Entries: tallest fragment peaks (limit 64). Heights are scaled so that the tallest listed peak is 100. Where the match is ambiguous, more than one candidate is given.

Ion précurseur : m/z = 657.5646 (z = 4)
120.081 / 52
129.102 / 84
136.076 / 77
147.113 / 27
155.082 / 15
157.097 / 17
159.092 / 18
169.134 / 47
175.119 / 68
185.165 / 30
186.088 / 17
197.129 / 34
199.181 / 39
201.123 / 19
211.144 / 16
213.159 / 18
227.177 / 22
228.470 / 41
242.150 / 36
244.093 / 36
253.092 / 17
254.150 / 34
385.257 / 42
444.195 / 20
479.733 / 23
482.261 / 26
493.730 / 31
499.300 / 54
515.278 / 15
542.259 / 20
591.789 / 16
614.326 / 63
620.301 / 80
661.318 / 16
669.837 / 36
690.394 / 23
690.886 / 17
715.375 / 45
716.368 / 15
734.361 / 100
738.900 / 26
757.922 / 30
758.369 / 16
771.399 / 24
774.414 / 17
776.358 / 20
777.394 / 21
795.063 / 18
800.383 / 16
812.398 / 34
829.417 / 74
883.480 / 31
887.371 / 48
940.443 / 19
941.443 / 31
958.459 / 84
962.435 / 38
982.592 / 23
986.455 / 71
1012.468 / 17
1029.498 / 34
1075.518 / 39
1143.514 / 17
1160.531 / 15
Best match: KRNEDDEVPVGVEMAENTDNPLR
Confidence: secure
Theoretical neutral mass: 2626.2293 Da
Mass error: -0.0 ppm
Matched intensity: 60%
Bond coverage: 15 of 22
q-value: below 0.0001
Source protein: Zinc finger MYM-type protein 4 (ZMYM4, Q5VZL5)
Residues: 1445-1467
Measured neutral mass: 2626.229 Da
Order taken from the database: K1-E7, P21-L22
Peaks accounted for:
120.081 / 52 (?)
129.102 / 84 (int VG-28)
136.076 / 77 (?)
147.113 / 27 (?)
155.082 / 15 (?)
157.097 / 17 (int VG)
159.092 / 18 (?)
169.134 / 47 (int VP-28)
175.119 / 68 (y1)
185.165 / 30 (?)
186.088 / 17 (?)
197.129 / 34 (int VP)
199.181 / 39 (?)
201.123 / 19 (?)
211.144 / 16 (int PL)
213.159 / 18 (?)
227.177 / 22 (?)
228.470 / 41 (?)
242.150 / 36 (?)
244.093 / 36 (int NE)
253.092 / 17 (?)
254.150 / 34 (int PVG)
385.257 / 42 (y3)
444.195 / 20 (b7^2)
479.733 / 23 (y8^2)
482.261 / 26 (int PVGVE)
493.730 / 31 (b8^2)
499.300 / 54 (y4)
515.278 / 15 (?)
542.259 / 20 (b9^2)
591.789 / 16 (b10^2)
614.326 / 63 (y5)
620.301 / 80 (b11^2)
661.318 / 16 (b12-17^2)
669.837 / 36 (b12^2)
690.394 / 23 (?)
690.886 / 17 (?)
715.375 / 45 (y6)
716.368 / 15 (?)
734.361 / 100 (b13^2)
738.900 / 26 (?)
757.922 / 30 (?)
758.369 / 16 (?)
771.399 / 24 (?)
774.414 / 17 (?)
776.358 / 20 (?)
777.394 / 21 (?)
795.063 / 18 (?)
800.383 / 16 (?)
812.398 / 34 (y7-17)
829.417 / 74 (y7)
883.480 / 31 (?)
887.371 / 48 (?)
940.443 / 19 (y8-18)
941.443 / 31 (y8-17)
958.459 / 84 (y8)
962.435 / 38 (?)
982.592 / 23 (?)
986.455 / 71 (b8)
1012.468 / 17 (y9-17)
1029.498 / 34 (y9)
1075.518 / 39 (?)
1143.514 / 17 (y10-17)
1160.531 / 15 (y10)

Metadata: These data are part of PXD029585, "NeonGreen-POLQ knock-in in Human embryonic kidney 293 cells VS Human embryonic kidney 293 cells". The specimen is from Homo sapiens. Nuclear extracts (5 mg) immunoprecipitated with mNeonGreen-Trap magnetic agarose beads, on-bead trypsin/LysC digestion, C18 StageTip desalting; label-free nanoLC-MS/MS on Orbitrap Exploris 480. Conditions of this sample: strain: HEK-293T; material: nuclear extract; extract: mNeonGreen-Trap immunoprecipitation. Proteolysis: trypsin. Instrument and fragmentation method: Orbitrap Exploris 480, HCD.